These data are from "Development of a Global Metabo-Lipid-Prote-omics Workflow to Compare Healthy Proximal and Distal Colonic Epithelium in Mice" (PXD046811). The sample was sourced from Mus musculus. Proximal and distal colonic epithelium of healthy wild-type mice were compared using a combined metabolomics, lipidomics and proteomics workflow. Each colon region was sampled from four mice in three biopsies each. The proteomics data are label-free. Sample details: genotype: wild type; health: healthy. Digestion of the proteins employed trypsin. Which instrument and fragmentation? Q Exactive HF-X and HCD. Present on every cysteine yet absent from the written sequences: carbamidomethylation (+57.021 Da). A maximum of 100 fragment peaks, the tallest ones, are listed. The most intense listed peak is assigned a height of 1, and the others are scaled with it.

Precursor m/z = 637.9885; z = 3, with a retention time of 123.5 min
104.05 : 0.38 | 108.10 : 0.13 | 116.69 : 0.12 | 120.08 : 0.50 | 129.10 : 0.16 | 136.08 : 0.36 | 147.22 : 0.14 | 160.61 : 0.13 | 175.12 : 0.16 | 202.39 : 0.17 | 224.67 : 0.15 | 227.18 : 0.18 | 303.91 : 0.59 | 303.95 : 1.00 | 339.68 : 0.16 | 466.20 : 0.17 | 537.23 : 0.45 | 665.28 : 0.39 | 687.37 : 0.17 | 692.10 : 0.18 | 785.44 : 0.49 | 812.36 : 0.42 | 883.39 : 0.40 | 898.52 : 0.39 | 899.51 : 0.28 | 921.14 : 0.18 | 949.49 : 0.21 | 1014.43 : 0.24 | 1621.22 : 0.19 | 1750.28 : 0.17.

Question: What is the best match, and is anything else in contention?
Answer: DLKITDVIMAFQAMCR
Probability correct: 99%

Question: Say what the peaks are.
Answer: 104.05 (immonium M), 120.08 (immonium F), 175.12 (y1), 466.20 (y3), 537.23 (y4), 665.28 (y5), 785.44 (b7), 812.36 (y6), 883.39 (y7), 898.52 (b8), 1014.43 (y8)